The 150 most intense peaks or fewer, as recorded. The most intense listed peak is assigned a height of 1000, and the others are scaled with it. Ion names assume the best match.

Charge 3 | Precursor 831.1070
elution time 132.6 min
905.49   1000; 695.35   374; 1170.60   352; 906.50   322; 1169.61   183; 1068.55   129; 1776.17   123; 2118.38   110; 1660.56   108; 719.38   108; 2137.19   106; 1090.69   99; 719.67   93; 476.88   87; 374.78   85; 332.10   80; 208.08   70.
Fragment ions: y5 at 695.35 | y7 +PL at 905.49 | y8 +Y at 1068.55 | y9 +T at 1169.61 | y7 iso1 at 906.50
Sequence: ELPSQLAGEGQLVTYPLPFEFR
ID confidence: 0.60
Also possible: none of these - 0.40
Measured neutral mass: 2490.299 Da

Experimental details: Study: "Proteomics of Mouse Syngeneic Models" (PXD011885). Material from Mus musculus was analysed. Sample conditions: strain: RENCA; tumor type: renal cancer; extract: membrane-enriched fraction. The protein sample was treated with trypsin for digestion. Fragmentation by HCD; spectra measured on Q Exactive.